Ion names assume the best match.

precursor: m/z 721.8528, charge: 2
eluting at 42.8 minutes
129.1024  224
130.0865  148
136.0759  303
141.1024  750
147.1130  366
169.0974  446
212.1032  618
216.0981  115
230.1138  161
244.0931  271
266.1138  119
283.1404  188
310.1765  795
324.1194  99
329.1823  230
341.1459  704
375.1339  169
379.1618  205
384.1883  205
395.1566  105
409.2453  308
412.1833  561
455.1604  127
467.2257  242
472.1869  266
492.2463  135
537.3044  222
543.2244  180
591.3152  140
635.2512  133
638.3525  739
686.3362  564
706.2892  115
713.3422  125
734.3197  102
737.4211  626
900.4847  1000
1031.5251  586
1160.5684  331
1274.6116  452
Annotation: 900.4847: y7; 310.1765: y2; 141.1024: a2; 638.3525: y5; 341.1459: internal PNE; 737.4211: y6; 212.1032: internal PN; 1031.5251: y8; 686.3362: y11++; 412.1833: b4; 1274.6116: y10; 169.0974: b2; 147.1130: y1; 1160.5684: y9; 409.2453: y3; 136.0759: Imm-Y; 244.0931: internal NE; 472.1869: internal PNEM; 329.1823: internal VTQ; 129.1024: y1-H2O; 537.3044: y4; 384.1883: a4; 283.1404: b3; 543.2244: b5; 375.1339: internal NEM; 230.1138: internal TQ; 130.0865: y1-NH3; 492.2463: internal YVTQ; 635.2512: internal PNEMY; 713.3422: parent-NH3++; 266.1138: b3-NH3; 216.0981: internal NE-CO; 706.2892: b6; 395.1566: b4-NH3; 734.3197: internal PNEMYV
Best candidate: APNEMYVTQVYK 0.99
Formula: C65H99N15O20S
Monoisotopic mass: 1441.6912 Da
Mass error: -0.1 ppm
Intensity explained: 94%
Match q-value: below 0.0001
From protein: Periplasmic component of nickel/cobalt ECF transporter, NikK (SMUL_1631, A0AA86AMC1)
Order taken from the database: none

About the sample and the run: The study's record names Sulfurospirillum multivorans and Sulfurospirillum cavolei NBRC 109482. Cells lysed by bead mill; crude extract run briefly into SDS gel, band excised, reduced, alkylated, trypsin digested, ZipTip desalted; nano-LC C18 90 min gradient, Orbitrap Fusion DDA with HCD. The sample: material: cells; extract: crude extract, short SDS gel cleanup. Proteolysis: trypsin. Instrument: Orbitrap Fusion (fragmentation by HCD).